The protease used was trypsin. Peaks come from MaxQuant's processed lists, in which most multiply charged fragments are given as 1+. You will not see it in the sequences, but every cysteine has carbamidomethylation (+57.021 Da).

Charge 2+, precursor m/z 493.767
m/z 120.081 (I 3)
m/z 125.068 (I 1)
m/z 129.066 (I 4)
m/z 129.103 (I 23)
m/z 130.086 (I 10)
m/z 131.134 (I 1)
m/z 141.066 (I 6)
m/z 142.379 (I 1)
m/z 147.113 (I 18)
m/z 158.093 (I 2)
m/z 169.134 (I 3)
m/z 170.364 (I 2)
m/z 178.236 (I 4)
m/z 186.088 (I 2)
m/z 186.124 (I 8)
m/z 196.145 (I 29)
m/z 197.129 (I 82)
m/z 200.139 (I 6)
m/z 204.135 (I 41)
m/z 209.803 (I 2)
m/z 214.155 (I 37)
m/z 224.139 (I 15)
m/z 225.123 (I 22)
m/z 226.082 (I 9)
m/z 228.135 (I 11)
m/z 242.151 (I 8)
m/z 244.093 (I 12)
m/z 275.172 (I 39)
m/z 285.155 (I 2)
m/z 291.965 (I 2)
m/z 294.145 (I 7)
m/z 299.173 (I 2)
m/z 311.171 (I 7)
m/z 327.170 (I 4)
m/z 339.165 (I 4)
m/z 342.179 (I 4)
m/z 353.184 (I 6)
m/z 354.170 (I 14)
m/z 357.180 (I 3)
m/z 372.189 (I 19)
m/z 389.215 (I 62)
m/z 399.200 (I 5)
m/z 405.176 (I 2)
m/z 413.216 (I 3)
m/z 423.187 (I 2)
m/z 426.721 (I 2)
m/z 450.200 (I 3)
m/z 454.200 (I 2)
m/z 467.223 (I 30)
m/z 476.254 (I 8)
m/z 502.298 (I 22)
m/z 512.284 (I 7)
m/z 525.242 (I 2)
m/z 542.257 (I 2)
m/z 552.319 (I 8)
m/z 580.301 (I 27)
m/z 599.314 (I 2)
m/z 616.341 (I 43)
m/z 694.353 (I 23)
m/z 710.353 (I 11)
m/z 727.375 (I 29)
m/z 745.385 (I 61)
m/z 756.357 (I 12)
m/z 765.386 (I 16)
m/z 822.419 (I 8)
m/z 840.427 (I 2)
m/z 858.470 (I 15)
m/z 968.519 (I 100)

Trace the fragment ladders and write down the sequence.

Precursor neutral mass is 985.519 Da (m/z 493.767, charge state 2+).

Series: y; read from: C-terminus; start: water plus a proton (19.018):
y1 147.113: +128.095 = K
y2 204.135: +57.022 = G
y3 275.172: +71.037 = A
y4 389.215: +114.043 = N
y5 502.298: +113.083 = L/I
y6 616.341: +114.043 = N
y7 745.385: +129.044 = E
y8 858.470: +113.085 = L/I
Delta (MH+ - last y): 128.06 = Q

b ladder, starting at 1.007 for a proton, read from the N-terminus:
b2 242.151: +241.144 = a gap that fits L/I + Q (order open)
b(n) 840.427: +598.276 = an unread stretch
Remaining mass between the last b ion and MH+ - H2O: 128.09 = K

The spectrum is assigned to QLENINAGK, calculated mass 985.519 Da. Telling L from I takes more than these masses.

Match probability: 99%
Explained peaks:
AG internal: 129.066
y1-H2O: 129.103
y1-NH3: 130.086
y1: 147.113
NA-CO internal: 158.093
NA internal: 186.088
y2-H2O: 186.124
NI-CO internal: 200.139
y2: 204.135
a2: 214.155
b2-H2O: 224.139
b2-NH3: 225.123
EN-H2O internal: 226.082
NI internal: 228.135
b2: 242.151
EN internal: 244.093
y3: 275.172
INA internal: 299.173
LEN-H2O internal: 339.165
NIN internal: 342.179
b3-H2O: 353.184
b3-NH3: 354.170
LEN internal: 357.180
y4-NH3: 372.189
y4: 389.215
NINA internal: 413.216
b4-H2O: 467.223
y5: 502.298
y6-NH3: 599.314
y6: 616.341
b6-H2O: 694.353
y7-H2O: 727.375
y7: 745.385
b7-H2O: 765.386
b8-H2O: 822.419
b8: 840.427
y8: 858.470